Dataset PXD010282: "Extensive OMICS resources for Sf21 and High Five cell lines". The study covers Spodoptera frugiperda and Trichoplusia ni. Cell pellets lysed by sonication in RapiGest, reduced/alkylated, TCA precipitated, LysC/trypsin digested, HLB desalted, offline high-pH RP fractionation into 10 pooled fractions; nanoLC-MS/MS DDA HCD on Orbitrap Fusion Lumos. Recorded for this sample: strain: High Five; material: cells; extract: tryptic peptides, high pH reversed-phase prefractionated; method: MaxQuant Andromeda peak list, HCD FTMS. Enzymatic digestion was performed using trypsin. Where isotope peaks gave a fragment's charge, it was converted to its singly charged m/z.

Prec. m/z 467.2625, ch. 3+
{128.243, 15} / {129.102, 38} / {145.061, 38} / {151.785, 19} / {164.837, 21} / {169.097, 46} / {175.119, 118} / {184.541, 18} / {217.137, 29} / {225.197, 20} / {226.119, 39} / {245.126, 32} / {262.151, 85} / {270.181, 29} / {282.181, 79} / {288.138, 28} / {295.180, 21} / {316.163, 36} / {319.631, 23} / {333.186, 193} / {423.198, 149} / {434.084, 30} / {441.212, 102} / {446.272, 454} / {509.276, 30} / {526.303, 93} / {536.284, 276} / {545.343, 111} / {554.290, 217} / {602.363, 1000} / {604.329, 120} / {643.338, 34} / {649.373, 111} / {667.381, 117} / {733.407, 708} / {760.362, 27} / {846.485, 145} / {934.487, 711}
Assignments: y1 +R 175.119, y2 +S 262.151, y3 +A 333.186, y4 +L 446.272, y5 +V 545.343, y6 +G 602.363, y7 +M 733.407, y8 +L 846.485, b2 +SG 145.061, b6 441.212, b7 +L 554.290, b8 +L 667.381, y2-NH3 245.126, y3-NH3 316.163, b6-H2O 423.198, b7-H2O 536.284, b8-H2O 649.373, a7 526.303, int(PA) 169.097, int(AGP) 226.119, int(GVL) 270.181, int(PAL) 282.181, int(MGV) 288.138
Potential peptides:
- SGAGPALLMGVLASR, probability 99%
Modifications: none
Chemical formula: C60H106N18O18S
Theoretical neutral mass: 1398.7653 Da
Mass error: +0.3 ppm
Share of listed intensity explained: 78%
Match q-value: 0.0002